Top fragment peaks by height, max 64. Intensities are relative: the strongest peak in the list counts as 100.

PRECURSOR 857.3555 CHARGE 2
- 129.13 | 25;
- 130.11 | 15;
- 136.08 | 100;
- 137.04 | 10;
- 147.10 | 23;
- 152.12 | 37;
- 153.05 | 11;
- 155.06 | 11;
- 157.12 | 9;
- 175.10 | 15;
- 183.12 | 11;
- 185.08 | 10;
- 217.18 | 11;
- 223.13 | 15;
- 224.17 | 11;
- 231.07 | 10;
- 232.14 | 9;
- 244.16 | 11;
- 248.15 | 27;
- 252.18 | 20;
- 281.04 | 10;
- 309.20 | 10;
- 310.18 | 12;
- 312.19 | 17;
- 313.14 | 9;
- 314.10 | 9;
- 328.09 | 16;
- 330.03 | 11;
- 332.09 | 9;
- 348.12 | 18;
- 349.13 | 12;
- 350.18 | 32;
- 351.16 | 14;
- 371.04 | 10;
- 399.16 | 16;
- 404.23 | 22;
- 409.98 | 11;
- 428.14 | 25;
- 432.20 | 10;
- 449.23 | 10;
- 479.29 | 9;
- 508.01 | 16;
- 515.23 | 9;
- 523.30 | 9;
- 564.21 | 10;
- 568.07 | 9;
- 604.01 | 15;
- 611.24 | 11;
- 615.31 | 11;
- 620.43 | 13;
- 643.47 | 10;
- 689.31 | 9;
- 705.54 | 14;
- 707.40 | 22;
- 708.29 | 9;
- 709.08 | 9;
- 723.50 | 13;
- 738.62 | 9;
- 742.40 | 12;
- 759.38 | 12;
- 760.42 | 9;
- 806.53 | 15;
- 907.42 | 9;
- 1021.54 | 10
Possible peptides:
#1 S(ph)LS(ph)GSTNTVSSEGVTK, low, 55%
#2 S(ph)LSGS(ph)TNTVSSEGVTK, very low, 10%
#3 S(ph)LSGST(ph)NTVSSEGVTK, very low, 10%
#4 SLS(ph)GS(ph)TNTVSSEGVTK, very low, 10%
#5 none of these, very low, 15%
Protein: Syntaxin-binding protein 5-like (Stxbp5l, Q5DQR4) | Residues: 588-603 | Observed mass: 1712.696 Da
Identified fragments (best match):
mz,ion
129.13,y1-H2O
147.10,y1
183.12,b2-H3PO4
248.15,y2
281.04,b2
350.18,b3-H3PO4
404.23,y4
564.21,a5
620.43,y6
689.31,y7-H2O
707.40,y7
708.29,y7 M+1
806.53,y8
907.42,y9
1021.54,y10

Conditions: The biological material was derived from Mus musculus. Spectra from Orbitrap Fusion Lumos. The fragment scans are low resolution (about ±0.5 m/z).